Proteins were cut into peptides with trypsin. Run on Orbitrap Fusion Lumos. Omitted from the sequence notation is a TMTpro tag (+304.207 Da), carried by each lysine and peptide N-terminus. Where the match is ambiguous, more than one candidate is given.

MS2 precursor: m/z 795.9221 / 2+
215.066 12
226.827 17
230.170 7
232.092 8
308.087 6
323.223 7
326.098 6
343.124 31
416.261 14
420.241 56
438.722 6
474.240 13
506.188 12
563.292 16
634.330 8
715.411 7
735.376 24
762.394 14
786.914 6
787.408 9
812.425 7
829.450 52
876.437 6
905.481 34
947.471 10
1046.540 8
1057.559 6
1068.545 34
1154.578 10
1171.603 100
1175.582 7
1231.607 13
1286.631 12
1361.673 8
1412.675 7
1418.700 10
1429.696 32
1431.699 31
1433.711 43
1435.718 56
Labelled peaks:
y3 416.261
y6 715.411
y7 829.450
y9 1057.559
y10 1171.603
b1 420.241
b4 762.394
b5 876.437
b6 947.471
b7 1046.540
b8 1175.582
y7-NH3 812.425
y10-NH3 1154.578
precursor-H2O²⁺ 786.914
precursor-NH3²⁺ 787.408
Call: N[+0.9840]NLDNAVEQLR
Confidence: 0.99
Next best: none close
Modified residues: deamidation on N1
Chemical formula: C60[13C]7H112N18[15N]2O24
Theoretical neutral mass: 1589.8334 Da
Explained intensity: 41%
Backbone bonds with an ion: 7 of 10
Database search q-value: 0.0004
Observed mass: 1589.830 Da
Stretches of unproven order: L3-D4, Q9-R11